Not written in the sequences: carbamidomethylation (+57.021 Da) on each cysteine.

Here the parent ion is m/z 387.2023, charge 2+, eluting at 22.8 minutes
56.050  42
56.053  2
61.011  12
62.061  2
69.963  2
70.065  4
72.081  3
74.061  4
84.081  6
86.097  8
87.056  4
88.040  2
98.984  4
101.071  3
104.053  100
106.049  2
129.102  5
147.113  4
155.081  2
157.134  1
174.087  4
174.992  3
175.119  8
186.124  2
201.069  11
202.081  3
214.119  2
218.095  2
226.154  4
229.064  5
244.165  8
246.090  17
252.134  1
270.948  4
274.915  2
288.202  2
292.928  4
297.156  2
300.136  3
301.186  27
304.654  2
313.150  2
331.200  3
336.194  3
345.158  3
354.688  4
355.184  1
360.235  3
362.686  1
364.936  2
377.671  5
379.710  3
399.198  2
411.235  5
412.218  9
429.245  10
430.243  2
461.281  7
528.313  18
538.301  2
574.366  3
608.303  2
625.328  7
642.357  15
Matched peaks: 147.113 (y1+) | 244.165 (y2+) | 301.186 (y3+) | 429.245 (y4+) | 528.313 (y5+) | 642.357 (y6+) | 246.090 (b2+) | 345.158 (b3+) | 129.102 (y1-H2O+) | 226.154 (y2-H2O+) | 411.235 (y4-H2O+) | 412.218 (y4-NH3+) | 625.328 (y6-NH3+) | 229.064 (b2-NH3+) | 218.095 (a2+) | 155.081 (internal GP) | 186.124 (internal NV-CO) | 214.119 (internal NV) | 399.198 (internal NVQG) | 70.065 (immonium P) | 72.081 (immonium V) | 84.081 (immonium K-NH3) | 87.056 (immonium N) | 101.071 (immonium Q) | 104.053 (immonium M)
Match: MNVQGPK
Probability: 99%
Modified residues: none
Molecular formula: C32H56N10O10S
Calculated mass: 772.3902 Da
Precursor error: -0.1 ppm
Bond coverage: 6 of 6
Species: Bacillus atrophaeus
Precursor neutral mass: 772.390 Da
Order taken from the database: none

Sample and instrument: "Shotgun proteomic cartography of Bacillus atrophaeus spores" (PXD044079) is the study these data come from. The sample is from Bacillus atrophaeus ATCC 9372. Sample details: strain: ATCC 9372; material: spores; extract: SDS-PAGE single band, trypsin digest. The sample was digested using trypsin. Acquired on Q Exactive HF.